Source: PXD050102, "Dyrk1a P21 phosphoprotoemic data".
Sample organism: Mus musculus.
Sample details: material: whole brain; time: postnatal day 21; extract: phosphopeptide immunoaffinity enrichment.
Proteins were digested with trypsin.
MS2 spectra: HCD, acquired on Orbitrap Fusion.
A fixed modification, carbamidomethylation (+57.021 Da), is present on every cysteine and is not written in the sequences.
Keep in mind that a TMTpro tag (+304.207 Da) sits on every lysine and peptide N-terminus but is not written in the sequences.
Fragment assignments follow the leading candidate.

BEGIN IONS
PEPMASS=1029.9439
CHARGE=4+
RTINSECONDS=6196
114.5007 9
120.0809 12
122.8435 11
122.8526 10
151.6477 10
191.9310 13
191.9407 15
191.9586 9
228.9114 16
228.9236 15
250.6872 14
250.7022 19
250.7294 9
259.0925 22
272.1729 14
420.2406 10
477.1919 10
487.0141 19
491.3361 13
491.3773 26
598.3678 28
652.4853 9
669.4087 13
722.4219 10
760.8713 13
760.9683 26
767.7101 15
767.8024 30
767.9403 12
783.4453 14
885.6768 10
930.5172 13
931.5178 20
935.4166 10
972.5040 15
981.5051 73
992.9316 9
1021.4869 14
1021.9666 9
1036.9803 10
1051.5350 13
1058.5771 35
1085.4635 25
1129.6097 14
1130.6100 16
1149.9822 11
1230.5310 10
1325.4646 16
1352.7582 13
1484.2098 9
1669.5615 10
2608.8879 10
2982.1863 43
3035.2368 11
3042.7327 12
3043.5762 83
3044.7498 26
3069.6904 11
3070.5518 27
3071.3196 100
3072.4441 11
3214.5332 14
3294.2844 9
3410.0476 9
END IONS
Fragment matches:
1058.5771  y10
598.3678  y5
1130.6100  y11 isotope
1129.6097  y11
783.4453  y7
930.5172  y8
760.8713  b11-H3PO4++
1051.5350  b7
669.4087  y6
120.0809  imm. F
722.4219  b4
Suggested sequence: GVNFAEEPM(ox)RS(ph)DS(ph)ENGEEEEAAEAGAFNAPVINR [very likely]
Calculated monoisotopic mass: 4115.7418 Da
Error: +1.1 ppm
Backbone bonds with an ion: 8 of 33
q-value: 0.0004
Taxon: Mus musculus
Measured neutral mass: 4115.746 Da
Residues the ladder does not order: G1-F4, A5-E7, P8-E23, G25-A26, P30-R34